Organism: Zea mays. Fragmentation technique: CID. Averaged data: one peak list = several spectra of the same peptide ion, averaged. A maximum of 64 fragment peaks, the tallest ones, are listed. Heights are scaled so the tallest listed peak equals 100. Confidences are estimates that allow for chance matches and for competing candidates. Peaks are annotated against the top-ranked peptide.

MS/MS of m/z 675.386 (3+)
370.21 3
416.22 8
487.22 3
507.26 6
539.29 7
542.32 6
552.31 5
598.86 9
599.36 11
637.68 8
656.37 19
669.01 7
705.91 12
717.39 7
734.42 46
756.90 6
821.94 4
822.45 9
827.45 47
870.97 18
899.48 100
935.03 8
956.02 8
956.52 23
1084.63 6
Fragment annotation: 370.21 y_3, 507.26 y_4, 717.39 y_6, 542.32 y_9(2+), 598.86 y_10(2+), 656.37 y_11(2+), 705.91 y_12(2+), 734.42 y_13(2+), 827.45 y_14(2+), 870.97 y_15(2+), 899.48 y_16(2+), 956.02 y_17(2+), 637.68 y_17(3+), 935.03 b_17(2+), 539.29 b_5-18, 599.36 y_10(2+) M+1
Plausible peptides:
1. LLGSWGVDLPIRPLHTLH (prob. 0.99)
PTMs: none
Elemental formula: C95H150N26O23
Calculated mass: 2023.1367 Da
Intensity explained: 82%
Bonds covered: 13 of 17